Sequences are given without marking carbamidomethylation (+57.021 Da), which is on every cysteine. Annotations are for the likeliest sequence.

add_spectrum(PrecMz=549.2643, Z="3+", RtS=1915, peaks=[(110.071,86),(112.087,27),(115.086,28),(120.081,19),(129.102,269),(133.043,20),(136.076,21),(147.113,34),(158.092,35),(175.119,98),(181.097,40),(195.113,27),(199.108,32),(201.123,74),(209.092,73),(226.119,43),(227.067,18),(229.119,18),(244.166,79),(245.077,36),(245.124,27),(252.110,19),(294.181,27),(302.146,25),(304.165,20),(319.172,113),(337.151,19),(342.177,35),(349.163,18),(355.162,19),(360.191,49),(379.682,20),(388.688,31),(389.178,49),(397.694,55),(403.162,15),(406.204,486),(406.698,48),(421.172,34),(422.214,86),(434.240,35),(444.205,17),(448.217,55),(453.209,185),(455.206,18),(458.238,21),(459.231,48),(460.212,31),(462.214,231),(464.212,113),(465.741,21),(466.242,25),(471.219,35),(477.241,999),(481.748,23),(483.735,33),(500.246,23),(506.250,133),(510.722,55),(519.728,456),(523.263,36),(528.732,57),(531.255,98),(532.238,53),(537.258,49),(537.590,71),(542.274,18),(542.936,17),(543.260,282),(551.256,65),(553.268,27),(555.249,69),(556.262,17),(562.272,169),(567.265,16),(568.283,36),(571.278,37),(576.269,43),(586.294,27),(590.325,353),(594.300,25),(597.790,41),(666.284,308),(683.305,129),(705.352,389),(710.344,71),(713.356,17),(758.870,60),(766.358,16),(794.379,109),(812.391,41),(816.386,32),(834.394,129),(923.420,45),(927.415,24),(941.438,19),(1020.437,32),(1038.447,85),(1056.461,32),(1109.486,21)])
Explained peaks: 175.119: y1 +R | 319.172: y3 +GS | 406.204: y4 +S | 477.241: y5 +A | 590.325: y6 +I | 705.352: y7 +D | 834.394: y8 +E | 481.748: y9++ +K | 710.344: y13++ | 758.870: y14++ +P | 506.250: y14+++ | 812.391: b7 | 406.698: b7++ | 941.438: b8 +E | 471.219: b8++ | 1056.461: b9 +D | 528.732: b9++ | 158.092: y1-NH3 | 245.124: y2-NH3 | 302.146: y3-NH3 | 389.178: y4-NH3 | 459.231: y5-H2O | 460.212: y5-NH3 | 816.386: y8-H2O | 209.092: b2-H2O | 422.214: b4-H2O | 551.256: b5-H2O | 666.284: b6-H2O | 794.379: b7-H2O | 397.694: b7-H2O++ | 923.420: b8-H2O | 462.214: b8-H2O++ | 1038.447: b9-H2O | 519.728: b9-H2O++ | 576.269: b10-H2O++ | 199.108: a2 | 543.260: precursor-H2O+++ | 201.123: int DI-CO | 227.067: int ED-H2O | 229.119: int DI | 245.077: int ED | 555.249: int PGRED | 112.087: imm(R-NH3)
Ranking: {"EPGREDKEDIASGSR": 0.99}
Modifications: none | Precursor error: +0.4 ppm | Share of listed intensity explained: 68% | Backbone bonds with an ion: 10 of 14 | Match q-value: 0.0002 | Order not fixed by the main ion series: G3-D6, G13-S14

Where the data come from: Proteolytic enzyme: trypsin. How were the spectra acquired? On Orbitrap Exploris 480, using HCD.